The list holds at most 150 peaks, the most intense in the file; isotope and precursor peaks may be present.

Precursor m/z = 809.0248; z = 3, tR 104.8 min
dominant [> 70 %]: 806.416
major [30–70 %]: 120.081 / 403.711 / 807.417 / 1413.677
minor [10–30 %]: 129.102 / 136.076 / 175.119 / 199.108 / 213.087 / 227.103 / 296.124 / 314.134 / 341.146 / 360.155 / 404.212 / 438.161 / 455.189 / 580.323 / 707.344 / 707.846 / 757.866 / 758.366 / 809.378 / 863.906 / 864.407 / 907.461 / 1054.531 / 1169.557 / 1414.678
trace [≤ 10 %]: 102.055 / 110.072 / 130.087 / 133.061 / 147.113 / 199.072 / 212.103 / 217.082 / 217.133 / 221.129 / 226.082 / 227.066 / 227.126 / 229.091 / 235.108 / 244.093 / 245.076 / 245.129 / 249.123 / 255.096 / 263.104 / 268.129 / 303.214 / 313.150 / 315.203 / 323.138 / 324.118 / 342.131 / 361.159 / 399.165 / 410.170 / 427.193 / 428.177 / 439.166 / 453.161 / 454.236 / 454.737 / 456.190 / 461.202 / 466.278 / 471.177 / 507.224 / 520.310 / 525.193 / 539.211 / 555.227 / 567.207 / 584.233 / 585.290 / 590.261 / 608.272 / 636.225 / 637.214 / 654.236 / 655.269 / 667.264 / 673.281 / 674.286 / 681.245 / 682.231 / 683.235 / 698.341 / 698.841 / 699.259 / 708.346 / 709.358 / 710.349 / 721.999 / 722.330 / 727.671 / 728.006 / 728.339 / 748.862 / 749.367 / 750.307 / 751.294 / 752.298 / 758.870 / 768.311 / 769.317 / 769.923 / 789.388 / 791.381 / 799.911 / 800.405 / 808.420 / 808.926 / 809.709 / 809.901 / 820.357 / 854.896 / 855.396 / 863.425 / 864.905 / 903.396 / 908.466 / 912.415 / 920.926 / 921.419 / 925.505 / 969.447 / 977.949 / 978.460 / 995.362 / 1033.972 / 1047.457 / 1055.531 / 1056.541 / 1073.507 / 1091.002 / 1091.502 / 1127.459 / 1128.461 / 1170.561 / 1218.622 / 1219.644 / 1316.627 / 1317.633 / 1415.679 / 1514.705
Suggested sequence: (+27.99)-DTPENNPDTPFDFTPENYKR (more likely than not, 65%) / DT(+27.99)PENNPDTPFDFTPENYKR (less likely, 20%) / none of these (less likely, 15%)
Protein's organism: Mus musculus
Observed mass: 2424.053 Da
Fragment matches (first sequence): 806.416 y6, 120.081 imm(F), 807.417 y6 M+1, 403.711 y6 2+, 1413.677 y11, 360.155 int(PFD), 863.906 y14 2+, 864.407 y14 2+ M+1, 227.103 int(PE), 907.461 y7, 1054.531 y8, 341.146 int(PEN), 707.344 y11 2+, 175.119 y1, 1169.557 y9, 314.134 a3, 707.846 y11 2+ M+1, 455.189 int(PENN), 757.866 y12 2+, 1414.678 y11 M+1, 199.108 int(TP), 213.087 int(PD), 758.366 y12 2+ M+1, 136.076 imm(Y), 580.323 y4, 404.212 y6 2+ M+1, 1055.531 y8 M+1, 217.082 a2, 454.236 y7 2+, 217.133 int(PF-CO), 324.118 b3-H2O, 682.231 b6-NH3, 908.466 y7 M+1, 673.281 int(PDTPFD), 855.396 y14-NH3 2+, 1170.561 y9 M+1, 698.341 y11-H2O 2+, 709.358 y5, 864.905 y14 2+ M+2, 854.896 y14-H2O 2+, 1316.627 y10, 342.131 b3, 921.419 y15 2+ M+1, 453.161 b4-H2O, 708.346 y11 2+ M+2, 1317.633 y10 M+1, 728.006 y18 3+ M+1, 681.245 b6-H2O, 410.170 int(FDF), 699.259 b6, 244.093 int(EN), 1415.679 y11 M+2, 789.388 y6-NH3, 608.272 int(PFDFT), 227.066 b2-H2O, 567.207 b5-H2O, 749.367 y12-H2O 2+ M+1, 920.926 y15 2+, 1091.502 y18 2+ M+1, 471.177 b4, 1091.002 y18 2+, 245.129 int(PF), 507.224 int(PFDF), 808.420 y6 M+2, 995.362 b9-NH3, 667.264 int(PENNPD), 466.278 y3, 748.862 y12-H2O 2+, 758.870 y12 2+ M+2, 303.214 y2, 461.202 int(DTPF), 978.460 y16 2+ M+1, 212.103 int(NP), 361.159 int(PFD) M+1, 229.091 int(NN), 727.671 y18 3+, 456.190 int(PENN) M+1, 102.055 imm(E), 235.108 int(FD-CO), 585.290 y9 2+, 454.737 y7 2+ M+1, 428.177 int(NPDT), 977.949 y16 2+, 969.447 y16-NH3 2+, 674.286 int(PDTPFD) M+1, 245.076 b2, 221.129 int(FT-CO), 728.339 y18 3+ M+2, 263.104 int(FD), 683.235 b6-NH3 M+1, 249.123 int(FT), 226.082 int(EN-H2O), 1056.541 y8 M+2, 698.841 y11-H2O 2+ M+1, 323.138 int(PEN-H2O), 912.415 y15-NH3 2+

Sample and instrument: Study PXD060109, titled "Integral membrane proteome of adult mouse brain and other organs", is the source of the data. The sample comes from Mus musculus. Sample conditions: genotype: wild type; material: heart; extract: integral membrane fraction (carbonate-extracted); time: adult. Proteolysis: trypsin.